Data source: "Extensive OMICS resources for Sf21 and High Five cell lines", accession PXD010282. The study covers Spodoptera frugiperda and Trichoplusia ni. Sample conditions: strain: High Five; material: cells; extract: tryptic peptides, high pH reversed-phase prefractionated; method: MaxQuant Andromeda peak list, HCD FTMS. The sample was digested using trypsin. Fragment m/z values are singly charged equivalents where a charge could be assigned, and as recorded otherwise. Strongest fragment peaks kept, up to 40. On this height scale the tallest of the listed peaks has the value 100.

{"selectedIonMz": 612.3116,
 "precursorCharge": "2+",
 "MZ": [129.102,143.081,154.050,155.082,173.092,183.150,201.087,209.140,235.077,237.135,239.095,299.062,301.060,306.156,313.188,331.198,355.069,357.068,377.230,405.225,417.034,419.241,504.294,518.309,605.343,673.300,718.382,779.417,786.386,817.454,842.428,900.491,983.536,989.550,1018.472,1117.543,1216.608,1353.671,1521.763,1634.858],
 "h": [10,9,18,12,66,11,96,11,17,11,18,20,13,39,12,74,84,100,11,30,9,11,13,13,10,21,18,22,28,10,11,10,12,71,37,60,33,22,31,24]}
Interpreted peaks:
989.550: y8
779.417: y6
235.077: b2
129.102: y1-H2O
Putative peptide: SM[Oxidation]PIWLTTMK (0.60); else none of these (0.40)
Precursor neutral mass: 1222.609 Da